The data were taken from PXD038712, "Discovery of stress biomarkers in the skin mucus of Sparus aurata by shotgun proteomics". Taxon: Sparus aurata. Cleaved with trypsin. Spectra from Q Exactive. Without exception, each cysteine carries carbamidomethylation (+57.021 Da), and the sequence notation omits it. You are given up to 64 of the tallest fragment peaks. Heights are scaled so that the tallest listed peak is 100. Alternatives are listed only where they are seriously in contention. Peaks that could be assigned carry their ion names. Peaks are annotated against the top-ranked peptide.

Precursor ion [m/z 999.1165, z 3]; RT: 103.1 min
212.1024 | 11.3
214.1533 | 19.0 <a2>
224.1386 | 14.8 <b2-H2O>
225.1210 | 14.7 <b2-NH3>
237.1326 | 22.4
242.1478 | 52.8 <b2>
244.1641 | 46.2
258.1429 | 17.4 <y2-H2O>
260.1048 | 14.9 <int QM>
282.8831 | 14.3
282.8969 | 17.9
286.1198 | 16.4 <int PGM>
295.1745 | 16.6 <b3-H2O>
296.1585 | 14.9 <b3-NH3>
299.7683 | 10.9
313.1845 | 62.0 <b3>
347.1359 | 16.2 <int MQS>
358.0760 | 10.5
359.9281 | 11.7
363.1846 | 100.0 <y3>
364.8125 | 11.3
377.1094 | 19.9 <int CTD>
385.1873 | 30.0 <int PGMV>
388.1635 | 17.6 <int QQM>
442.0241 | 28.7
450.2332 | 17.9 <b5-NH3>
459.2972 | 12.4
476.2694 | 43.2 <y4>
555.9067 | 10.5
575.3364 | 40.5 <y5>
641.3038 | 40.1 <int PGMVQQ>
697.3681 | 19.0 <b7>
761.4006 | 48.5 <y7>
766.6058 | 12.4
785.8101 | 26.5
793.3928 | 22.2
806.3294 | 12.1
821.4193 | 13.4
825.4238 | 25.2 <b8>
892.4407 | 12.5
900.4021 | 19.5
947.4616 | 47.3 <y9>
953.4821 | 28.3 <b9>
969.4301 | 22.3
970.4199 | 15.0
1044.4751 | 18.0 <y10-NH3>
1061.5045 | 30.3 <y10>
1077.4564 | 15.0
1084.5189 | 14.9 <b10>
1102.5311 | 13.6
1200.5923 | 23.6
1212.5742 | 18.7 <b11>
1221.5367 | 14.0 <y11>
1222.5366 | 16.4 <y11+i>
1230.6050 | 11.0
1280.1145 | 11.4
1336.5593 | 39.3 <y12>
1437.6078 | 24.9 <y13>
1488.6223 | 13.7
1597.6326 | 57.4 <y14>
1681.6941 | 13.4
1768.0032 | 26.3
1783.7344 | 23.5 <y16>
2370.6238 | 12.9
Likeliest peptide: QLAPGMVQQMQSVCTDCNGEGEVISEK
Chance of being right: 99%
Mods: only the fixed ones
Elemental formula: C120H199N35O46S4
Calculated mass: 2994.3191 Da
Protein: DnaJ homolog subfamily A member 2 (DNAJA2, A0A671TQJ4)
Protein's organism: Sparus aurata
Measured neutral mass: 2994.328 Da
Residues whose order the peaks leave open: Q1-L2, P4-V7, S12-V13, G19-E20, G21-E22, S25-K27